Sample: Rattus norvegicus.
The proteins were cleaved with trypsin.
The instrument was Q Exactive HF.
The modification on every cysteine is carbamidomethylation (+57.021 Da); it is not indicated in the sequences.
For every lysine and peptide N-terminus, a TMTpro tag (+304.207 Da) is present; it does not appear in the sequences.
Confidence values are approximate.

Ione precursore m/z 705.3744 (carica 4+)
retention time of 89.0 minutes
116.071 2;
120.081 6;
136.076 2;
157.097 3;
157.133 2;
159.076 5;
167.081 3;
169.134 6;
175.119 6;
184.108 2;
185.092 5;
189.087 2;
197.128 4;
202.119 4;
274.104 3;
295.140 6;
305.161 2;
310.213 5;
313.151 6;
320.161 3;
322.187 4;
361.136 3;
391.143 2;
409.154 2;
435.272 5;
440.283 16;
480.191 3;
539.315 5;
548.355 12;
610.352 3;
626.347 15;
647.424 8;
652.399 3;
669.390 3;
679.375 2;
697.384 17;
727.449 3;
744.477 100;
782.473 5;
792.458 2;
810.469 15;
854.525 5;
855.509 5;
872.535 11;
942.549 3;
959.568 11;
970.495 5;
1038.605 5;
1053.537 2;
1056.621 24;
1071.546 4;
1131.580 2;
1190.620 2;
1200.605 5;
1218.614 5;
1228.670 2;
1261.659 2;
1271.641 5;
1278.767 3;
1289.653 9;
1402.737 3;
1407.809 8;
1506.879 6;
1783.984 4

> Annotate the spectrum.
mz,ion
744.477,y6
1056.621,y9
697.384,b4
626.347,b3
810.469,b5
548.355,y4
959.568,y8
872.535,y7
1289.653,b9
647.424,y5
120.081,imm(F)
313.151,int(PSQ)
295.140,int(PSQ-H2O)
169.134,int(PV-CO)
175.119,y1
855.509,y7-NH3
435.272,y3
970.495,b6
1271.641,b9-H2O
1218.614,b8
159.076,int(TG)
1038.605,y9-H2O
310.213,int(PVL)
1200.605,b8-H2O
185.092,int(PS)
782.473,a5
197.128,int(PV)
322.187,y2
1071.546,b7
669.390,a4
157.097,int(PS-CO)
480.191,int(CTFA)
274.104,int(TGD)
361.136,int(STGD)
942.549,y8-NH3
167.081,int(PS-H2O)
1402.737,b10
320.161,int(TFA)
727.449,y6-NH3
409.154,int(CTF)
679.375,b4-H2O
1053.537,b7-H2O
391.143,int(CTF-H2O)
305.161,y2-NH3
792.458,b5-H2O
1190.620,a8
1228.670,y11
136.076,imm(Y)
189.087,int(ST)
1261.659,a9

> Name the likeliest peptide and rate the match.
* SAYALCTFALSTGDPSQPVLLFR	0.99

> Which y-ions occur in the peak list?
y1, y2, y3, y4, y5, y6, y7, y8, y9 and y11.